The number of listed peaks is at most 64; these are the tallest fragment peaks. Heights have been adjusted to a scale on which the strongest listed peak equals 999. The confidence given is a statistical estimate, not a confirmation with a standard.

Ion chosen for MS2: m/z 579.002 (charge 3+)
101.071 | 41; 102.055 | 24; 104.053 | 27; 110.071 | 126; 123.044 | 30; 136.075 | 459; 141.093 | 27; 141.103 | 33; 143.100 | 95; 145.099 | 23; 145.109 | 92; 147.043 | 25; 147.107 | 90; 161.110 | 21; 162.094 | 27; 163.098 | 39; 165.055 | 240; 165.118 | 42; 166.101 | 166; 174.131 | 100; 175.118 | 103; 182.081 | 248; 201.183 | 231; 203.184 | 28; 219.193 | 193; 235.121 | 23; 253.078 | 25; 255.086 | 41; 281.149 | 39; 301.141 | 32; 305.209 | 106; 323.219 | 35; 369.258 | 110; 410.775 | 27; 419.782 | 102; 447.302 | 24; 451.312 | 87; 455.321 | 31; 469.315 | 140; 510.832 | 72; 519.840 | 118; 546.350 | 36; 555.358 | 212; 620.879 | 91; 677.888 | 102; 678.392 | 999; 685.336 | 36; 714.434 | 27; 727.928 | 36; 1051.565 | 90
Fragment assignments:
182.08 y1
281.15 y2
369.26 b1++
419.78 b2++
469.32 b3++
519.84 b4++
555.36 b5++
620.88 b6++
678.39 b7++
727.93 b8++
410.78 b2-H2O++
510.83 b4-H2O++
546.35 b5-H2O++
104.05 immonium M
136.08 immonium Y
305.21 whole tag
ID: [iTRAQ8plex]-K[iTRAQ8plex]TVTAMDVVY
Match confidence: very strong
Modified residues: an iTRAQ 8-plex tag on the N-terminus and an iTRAQ 8-plex tag on K1

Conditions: Digestion enzyme: trypsin. Run on Q Exactive.